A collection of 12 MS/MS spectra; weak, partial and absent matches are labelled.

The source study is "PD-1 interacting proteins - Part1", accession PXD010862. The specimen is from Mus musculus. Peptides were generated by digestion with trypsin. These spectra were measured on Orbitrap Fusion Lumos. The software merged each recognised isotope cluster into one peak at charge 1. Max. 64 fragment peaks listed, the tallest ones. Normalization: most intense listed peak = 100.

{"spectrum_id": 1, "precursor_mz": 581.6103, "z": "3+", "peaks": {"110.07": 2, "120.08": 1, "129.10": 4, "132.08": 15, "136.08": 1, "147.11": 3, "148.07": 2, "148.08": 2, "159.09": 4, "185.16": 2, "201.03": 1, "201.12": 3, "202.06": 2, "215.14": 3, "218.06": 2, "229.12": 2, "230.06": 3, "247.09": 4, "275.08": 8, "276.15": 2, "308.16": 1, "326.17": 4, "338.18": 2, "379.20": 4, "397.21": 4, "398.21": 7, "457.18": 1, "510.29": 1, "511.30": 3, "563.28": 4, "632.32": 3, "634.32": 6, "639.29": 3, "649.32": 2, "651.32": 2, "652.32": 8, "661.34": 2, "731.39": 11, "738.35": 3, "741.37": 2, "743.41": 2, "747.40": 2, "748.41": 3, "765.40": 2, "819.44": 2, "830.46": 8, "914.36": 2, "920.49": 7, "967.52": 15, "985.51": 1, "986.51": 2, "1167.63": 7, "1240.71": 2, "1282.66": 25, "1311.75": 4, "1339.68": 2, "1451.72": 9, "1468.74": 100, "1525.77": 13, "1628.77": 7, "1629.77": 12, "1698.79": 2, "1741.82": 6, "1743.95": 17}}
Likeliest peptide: (+57.02)-GC(+57.02)WDSIHVVEVQEK
Est. probability: 40%
Alternative assignments: GC(+57.02)WD(+57.02)SIHVVEVQEK (35%)
Too few site-determining ions to place the modification firmly.
Assigned peaks for the first candidate: imm(H) = 110.07 | y1-H2O = 129.10 | y1 = 147.11 | imm(W) = 159.09 | int SI = 201.12 | int VE = 229.12 | a2 = 247.09 | b2 = 275.08 | y2 = 276.15 | int SIH = 338.18 | b7²⁺ = 457.18 | y5 = 632.32 | y6 = 731.39 | y7 = 830.46 | y8 = 967.52 | y10 = 1167.63 | y11 = 1282.66 | y12-NH3 = 1451.72 | y12 = 1468.74 | y13 = 1628.77 | y13+i = 1629.77

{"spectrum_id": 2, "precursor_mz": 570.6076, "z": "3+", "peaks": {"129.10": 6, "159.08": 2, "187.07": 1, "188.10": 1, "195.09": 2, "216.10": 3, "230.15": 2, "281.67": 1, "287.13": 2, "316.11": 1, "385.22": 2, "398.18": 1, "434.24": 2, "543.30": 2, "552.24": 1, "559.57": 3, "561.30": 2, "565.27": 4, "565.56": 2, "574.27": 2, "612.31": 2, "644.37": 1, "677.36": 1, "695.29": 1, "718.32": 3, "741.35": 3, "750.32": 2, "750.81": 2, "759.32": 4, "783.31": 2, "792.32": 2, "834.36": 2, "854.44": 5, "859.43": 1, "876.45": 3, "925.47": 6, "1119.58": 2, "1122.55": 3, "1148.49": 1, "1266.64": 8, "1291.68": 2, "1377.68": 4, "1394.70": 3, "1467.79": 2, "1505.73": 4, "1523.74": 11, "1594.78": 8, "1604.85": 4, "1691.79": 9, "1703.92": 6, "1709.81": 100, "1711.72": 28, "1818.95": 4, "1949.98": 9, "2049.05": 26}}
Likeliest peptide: N(+0.98)AEQFKDQADKASTR
Est. probability: 95%
Modifications: deamidation on N1
Assigned peaks: a2 = 159.08 | b2 = 187.07 | y5²⁺ = 281.67 | b3 = 316.11 | y4 = 434.24 | y6 = 677.36 | b7 = 834.36 | y8-NH3 = 859.43 | y8 = 876.45 | y10 = 1119.58 | b10 = 1148.49 | y11 = 1266.64 | y12-NH3 = 1377.68 | y12 = 1394.70 | y13-H2O = 1505.73 | y13 = 1523.74 | y14 = 1594.78 | p = 1709.81

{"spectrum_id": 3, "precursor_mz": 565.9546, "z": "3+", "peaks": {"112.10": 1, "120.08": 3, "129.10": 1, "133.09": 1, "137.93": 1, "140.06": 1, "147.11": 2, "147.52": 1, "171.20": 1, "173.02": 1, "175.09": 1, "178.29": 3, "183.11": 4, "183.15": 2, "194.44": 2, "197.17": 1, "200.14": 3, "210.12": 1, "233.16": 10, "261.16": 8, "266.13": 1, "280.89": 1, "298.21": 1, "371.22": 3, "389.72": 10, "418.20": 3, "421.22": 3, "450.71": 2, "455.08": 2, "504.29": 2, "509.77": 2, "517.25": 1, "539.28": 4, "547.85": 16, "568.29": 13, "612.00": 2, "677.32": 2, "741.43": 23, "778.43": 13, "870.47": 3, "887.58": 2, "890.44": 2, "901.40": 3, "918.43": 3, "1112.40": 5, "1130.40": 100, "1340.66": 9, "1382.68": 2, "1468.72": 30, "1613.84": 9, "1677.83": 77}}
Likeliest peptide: QVQAEVPGSPIFVM(+15.99)R with a sodium ion in place of a proton (+21.982 Da); the site is not settled
Est. probability: 40%
Assigned peaks: imm(F) = 120.08 | a2 = 200.14 | b2-H2O = 210.12 | y6²⁺ = 389.72 | y3 = 421.22 | y4-CH4SO = 504.29 | y4 = 568.29 | b6 = 677.32 | y6 = 778.43 | b9-NH3 = 901.40 | b9 = 918.43 | y12 = 1340.66 | y13 = 1468.72

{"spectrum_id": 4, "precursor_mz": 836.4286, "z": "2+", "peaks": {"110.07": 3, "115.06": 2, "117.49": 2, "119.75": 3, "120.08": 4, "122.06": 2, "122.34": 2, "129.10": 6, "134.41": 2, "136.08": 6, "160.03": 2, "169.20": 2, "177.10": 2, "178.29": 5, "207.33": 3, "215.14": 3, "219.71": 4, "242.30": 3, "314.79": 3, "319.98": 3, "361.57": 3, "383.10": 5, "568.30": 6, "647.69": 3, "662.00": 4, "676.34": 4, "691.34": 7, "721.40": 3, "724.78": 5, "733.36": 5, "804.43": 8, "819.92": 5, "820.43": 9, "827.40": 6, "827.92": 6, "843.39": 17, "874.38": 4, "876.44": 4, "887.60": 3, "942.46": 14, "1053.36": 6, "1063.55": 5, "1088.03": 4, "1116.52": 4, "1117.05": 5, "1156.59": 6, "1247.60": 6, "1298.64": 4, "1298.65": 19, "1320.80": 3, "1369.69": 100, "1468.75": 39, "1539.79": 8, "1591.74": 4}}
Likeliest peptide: ELYERPPHLYAVAN
Est. probability: 25%
Assigned peaks: imm(H) = 110.07 | imm(Y) = 136.08 | a2 = 215.14 | b9²⁺ = 568.30 | b11-H2O²⁺ = 676.34 | b5 = 691.34 | p-NH3²⁺ = 827.92 | b10 = 1298.65 | b11 = 1369.69 | b12 = 1468.75 | b13 = 1539.79

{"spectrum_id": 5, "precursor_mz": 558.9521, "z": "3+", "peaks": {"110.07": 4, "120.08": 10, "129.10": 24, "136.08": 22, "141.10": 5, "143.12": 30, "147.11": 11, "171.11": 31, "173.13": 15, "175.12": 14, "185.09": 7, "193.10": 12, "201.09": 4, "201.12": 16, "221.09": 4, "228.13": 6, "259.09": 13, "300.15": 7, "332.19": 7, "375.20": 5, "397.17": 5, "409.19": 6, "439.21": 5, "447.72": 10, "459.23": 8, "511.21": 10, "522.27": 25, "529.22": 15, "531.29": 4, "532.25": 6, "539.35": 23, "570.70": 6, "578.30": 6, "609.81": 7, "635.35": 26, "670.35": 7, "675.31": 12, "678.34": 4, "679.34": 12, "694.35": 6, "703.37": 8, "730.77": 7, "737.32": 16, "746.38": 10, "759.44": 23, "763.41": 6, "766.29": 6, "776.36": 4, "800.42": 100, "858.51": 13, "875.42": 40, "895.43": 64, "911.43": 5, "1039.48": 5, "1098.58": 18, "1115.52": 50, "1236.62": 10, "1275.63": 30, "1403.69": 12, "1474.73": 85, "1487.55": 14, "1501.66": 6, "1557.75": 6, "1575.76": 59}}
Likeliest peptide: VTAQGPGLEPSGNIANK + a sodium ion in place of a proton (+21.982 Da) (site open)
Est. probability: 90%
Assigned peaks: y1-H2O = 129.10 | y1 = 147.11 | a2 = 173.13 | b2 = 201.12 | y3 = 332.19 | y12²⁺ = 609.81 | y7 = 703.37 | y8 = 800.42 | b9 = 875.42 | y13 = 1275.63 | y14 = 1403.69 | y15 = 1474.73 | y16-H2O = 1557.75 | y16 = 1575.76

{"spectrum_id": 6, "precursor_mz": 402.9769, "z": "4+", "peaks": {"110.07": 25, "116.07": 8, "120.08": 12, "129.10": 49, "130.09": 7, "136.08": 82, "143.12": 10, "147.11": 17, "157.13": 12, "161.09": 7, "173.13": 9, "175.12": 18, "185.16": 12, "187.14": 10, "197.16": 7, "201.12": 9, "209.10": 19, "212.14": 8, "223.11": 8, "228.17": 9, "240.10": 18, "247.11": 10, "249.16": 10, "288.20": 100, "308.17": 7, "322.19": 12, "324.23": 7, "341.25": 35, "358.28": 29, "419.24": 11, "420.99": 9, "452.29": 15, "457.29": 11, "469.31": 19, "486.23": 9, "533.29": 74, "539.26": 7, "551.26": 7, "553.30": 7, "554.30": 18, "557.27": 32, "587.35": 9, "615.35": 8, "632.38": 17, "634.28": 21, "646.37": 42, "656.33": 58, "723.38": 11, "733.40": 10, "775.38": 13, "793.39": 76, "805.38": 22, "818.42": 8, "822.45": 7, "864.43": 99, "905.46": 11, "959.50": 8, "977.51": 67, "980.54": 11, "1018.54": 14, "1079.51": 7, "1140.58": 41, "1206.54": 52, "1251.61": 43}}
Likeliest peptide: KVIQYLAHVAS(+27.99)SHK
Est. probability: 45%
Alternative assignments: KVIQYLAHVASS(+27.99)HK (45%)
Too few site-determining ions to place the modification firmly.
Assigned peaks for the first candidate: imm(H) = 110.07 | y1-H2O = 129.10 | y1-NH3 = 130.09 | imm(Y) = 136.08 | y1 = 147.11 | int AH = 209.10 | b2 = 228.17 | int AHV = 308.17 | int LAH = 322.19 | b3-NH3 = 324.23 | b3 = 341.25 | b4-NH3 = 452.29 | b4 = 469.31 | y4 = 486.23 | y5-H2O = 539.26 | y5 = 557.27 | b5-NH3 = 615.35 | b5 = 632.38 | y6 = 656.33 | b13-NH3²⁺ = 723.38 | y7-H2O = 775.38 | y7 = 793.39 | y8 = 864.43 | y9-H2O = 959.50 | y9 = 977.51 | y10 = 1140.58 | y11-NH3 = 1251.61

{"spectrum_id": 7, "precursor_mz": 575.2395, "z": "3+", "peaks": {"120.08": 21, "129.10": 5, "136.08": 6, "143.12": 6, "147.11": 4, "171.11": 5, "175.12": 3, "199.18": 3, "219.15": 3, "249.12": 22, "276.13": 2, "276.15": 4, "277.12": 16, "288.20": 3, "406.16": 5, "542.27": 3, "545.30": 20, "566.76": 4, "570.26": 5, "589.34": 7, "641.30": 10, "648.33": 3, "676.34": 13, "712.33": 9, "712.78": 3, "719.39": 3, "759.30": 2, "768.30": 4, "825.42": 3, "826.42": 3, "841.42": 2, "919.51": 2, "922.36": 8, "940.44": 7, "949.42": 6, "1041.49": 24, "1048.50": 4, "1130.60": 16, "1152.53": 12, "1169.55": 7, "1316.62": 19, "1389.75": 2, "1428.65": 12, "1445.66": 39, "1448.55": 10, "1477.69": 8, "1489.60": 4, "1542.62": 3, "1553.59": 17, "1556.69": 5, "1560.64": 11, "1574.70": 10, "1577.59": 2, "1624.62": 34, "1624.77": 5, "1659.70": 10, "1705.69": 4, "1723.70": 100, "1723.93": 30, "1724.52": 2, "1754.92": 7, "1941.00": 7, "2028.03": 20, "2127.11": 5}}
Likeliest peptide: no peptide assigned

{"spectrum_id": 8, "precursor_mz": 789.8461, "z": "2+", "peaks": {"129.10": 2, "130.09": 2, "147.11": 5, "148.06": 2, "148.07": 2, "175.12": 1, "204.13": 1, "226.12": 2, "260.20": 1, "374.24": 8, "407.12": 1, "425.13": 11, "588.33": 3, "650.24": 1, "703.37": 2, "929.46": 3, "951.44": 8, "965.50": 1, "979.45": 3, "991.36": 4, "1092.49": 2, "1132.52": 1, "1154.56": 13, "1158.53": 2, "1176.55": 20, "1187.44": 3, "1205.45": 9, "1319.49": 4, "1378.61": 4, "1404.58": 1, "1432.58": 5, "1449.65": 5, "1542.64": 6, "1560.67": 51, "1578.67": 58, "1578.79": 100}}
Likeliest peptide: no confident match

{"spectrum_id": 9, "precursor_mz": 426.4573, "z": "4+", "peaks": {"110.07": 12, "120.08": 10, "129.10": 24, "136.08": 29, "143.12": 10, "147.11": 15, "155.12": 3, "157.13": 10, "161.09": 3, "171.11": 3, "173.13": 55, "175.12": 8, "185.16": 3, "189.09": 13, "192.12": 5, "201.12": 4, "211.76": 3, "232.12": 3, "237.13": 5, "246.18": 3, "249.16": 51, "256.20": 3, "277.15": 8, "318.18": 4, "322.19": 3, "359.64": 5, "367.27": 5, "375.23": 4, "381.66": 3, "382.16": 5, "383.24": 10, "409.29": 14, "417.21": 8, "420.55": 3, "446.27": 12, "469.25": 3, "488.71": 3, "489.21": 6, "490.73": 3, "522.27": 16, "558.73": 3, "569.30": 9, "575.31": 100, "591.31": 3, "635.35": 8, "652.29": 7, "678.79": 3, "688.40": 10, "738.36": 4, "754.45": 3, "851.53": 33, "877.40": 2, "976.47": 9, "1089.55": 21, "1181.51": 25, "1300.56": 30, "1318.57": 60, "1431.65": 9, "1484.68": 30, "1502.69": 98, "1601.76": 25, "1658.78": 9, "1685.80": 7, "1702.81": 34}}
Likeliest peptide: TVAIHSDVDASSVHVK plus a calcium ion in place of two protons (+37.947 Da), site not determined
Est. probability: 90%
Assigned peaks: imm(H) = 110.07 | y1-H2O = 129.10 | int VA-CO = 143.12 | y1 = 147.11 | int VA = 171.11 | a2 = 173.13 | y3²⁺ = 192.12 | b2 = 201.12 | int VH = 237.13 | y2 = 246.18 | int AIH = 322.19 | b7²⁺ = 381.66 | y3 = 383.24 | b9²⁺ = 488.71 | b11-H2O²⁺ = 558.73 | y11 = 1181.51 | y12-H2O = 1300.56 | y12 = 1318.57 | y13 = 1431.65 | y14-H2O = 1484.68 | y14 = 1502.69 | y15 = 1601.76 | p = 1702.81

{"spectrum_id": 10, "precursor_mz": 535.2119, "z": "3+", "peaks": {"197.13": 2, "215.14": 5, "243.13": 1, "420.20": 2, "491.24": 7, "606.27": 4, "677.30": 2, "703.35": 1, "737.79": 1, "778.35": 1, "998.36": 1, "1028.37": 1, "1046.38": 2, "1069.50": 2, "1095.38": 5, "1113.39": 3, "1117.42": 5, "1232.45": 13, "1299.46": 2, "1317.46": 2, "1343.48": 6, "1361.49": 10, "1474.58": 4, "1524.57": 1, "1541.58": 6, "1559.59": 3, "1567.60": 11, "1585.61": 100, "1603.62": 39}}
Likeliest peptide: none found

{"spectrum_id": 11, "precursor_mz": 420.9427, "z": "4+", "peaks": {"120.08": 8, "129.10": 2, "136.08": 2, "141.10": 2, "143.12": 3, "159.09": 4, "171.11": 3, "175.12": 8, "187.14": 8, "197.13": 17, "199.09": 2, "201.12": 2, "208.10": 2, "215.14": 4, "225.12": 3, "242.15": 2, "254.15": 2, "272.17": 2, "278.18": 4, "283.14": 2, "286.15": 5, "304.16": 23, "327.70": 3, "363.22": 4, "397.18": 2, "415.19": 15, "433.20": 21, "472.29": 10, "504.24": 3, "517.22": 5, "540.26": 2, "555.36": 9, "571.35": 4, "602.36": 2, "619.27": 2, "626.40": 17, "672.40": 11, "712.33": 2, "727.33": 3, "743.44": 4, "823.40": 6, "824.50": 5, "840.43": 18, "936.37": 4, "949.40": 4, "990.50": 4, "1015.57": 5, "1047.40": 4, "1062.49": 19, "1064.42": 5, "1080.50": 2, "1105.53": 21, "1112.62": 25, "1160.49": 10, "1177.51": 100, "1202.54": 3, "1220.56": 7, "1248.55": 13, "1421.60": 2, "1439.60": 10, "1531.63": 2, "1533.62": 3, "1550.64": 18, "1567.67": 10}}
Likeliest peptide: IQVLQQQADDAEER plus a calcium ion in place of two protons (+37.947 Da), site not determined
Est. probability: 90%
Assigned peaks: y1 = 175.12 | y3-H2O²⁺ = 208.10 | b2-NH3 = 225.12 | b2 = 242.15 | y2-H2O = 286.15 | y2 = 304.16 | y3-H2O = 415.19 | y3 = 433.20 | y4 = 504.24 | y5 = 619.27 | b9 = 1062.49 | b10-NH3 = 1160.49 | b10 = 1177.51 | a11 = 1220.56 | b11 = 1248.55 | y12-H2O = 1421.60 | y12 = 1439.60 | y13-NH3 = 1550.64 | y13 = 1567.67

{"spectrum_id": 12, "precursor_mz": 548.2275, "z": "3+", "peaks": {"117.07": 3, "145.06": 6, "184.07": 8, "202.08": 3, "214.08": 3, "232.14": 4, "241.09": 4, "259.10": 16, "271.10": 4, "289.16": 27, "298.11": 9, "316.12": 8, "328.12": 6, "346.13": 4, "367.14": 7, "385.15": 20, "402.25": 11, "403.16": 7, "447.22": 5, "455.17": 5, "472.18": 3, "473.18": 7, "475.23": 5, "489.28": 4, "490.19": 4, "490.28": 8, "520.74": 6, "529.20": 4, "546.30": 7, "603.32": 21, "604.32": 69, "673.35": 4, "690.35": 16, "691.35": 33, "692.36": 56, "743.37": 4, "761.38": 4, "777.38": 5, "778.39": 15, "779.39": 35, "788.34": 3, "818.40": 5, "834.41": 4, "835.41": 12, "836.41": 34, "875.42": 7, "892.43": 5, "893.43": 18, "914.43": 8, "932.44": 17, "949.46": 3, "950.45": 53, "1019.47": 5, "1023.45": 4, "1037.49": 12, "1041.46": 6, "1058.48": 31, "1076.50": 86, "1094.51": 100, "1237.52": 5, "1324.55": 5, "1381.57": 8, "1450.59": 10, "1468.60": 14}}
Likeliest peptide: SSSGSSSSYGQHGS(+27.99)GSR
Est. probability: 5%
Alternative assignments: SSSGSSSSYGQHGSGS(+27.99)R (5%); SSSGSSSS(+27.99)YGQHGSGSR (5%); SSSGSS(+27.99)SSYGQHGSGSR (5%)
Too few site-determining ions to place the modification firmly.
Assigned peaks for the first candidate: y12 = 1237.52 | y13 = 1324.55 | y14 = 1381.57 | y15-H2O = 1450.59 | y15 = 1468.60